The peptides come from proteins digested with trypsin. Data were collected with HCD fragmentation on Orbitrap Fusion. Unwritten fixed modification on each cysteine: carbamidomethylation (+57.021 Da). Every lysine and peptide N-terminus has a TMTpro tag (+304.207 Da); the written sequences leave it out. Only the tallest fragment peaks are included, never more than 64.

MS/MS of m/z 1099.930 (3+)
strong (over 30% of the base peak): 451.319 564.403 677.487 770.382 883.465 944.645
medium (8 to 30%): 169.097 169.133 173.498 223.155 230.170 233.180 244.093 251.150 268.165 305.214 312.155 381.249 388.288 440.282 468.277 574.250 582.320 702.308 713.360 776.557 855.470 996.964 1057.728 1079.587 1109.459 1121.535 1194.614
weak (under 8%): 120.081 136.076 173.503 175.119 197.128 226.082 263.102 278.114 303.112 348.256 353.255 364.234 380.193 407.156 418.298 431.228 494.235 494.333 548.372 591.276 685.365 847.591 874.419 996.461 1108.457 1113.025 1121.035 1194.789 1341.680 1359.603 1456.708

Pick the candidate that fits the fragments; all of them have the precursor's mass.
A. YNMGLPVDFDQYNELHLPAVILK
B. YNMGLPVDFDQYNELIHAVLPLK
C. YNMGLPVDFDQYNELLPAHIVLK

A; YNMGLPVDFDQYNELHLPAVILK. Count of matched b and y ions: 18 for A, 13 for B and 13 for C.

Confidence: 99%
What each peak is:
451.319  y1
564.403  y2
677.487  y3
776.557  y4
847.591  y5
944.645  y6
1057.728  y7
1194.789  y8
468.277  b1
582.320  b2
713.360  b3
770.382  b4
883.465  b5
1079.587  b7
1194.614  b8
1341.680  b9
1456.708  b10
1121.035  b16++
440.282  a1
685.365  a3
855.470  a5
169.097  internal-PA
169.133  internal-PV-CO
197.128  internal-PV
223.155  internal-LH-CO
244.093  internal-DQ
251.150  internal-LH
263.102  internal-DF
268.165  internal-GLP
278.114  internal-YN
303.112  internal-NMG
312.155  internal-PVD
364.234  internal-LHL
380.193  internal-ELH
381.249  internal-LPAV
407.156  internal-DQY
494.235  internal-NELH
494.333  internal-PAVIL
574.250  internal-PVDFD
702.308  internal-PVDFDQ
120.081  immonium F
136.076  immonium Y
305.214  cleaved tag
1121.535  b16++ M+1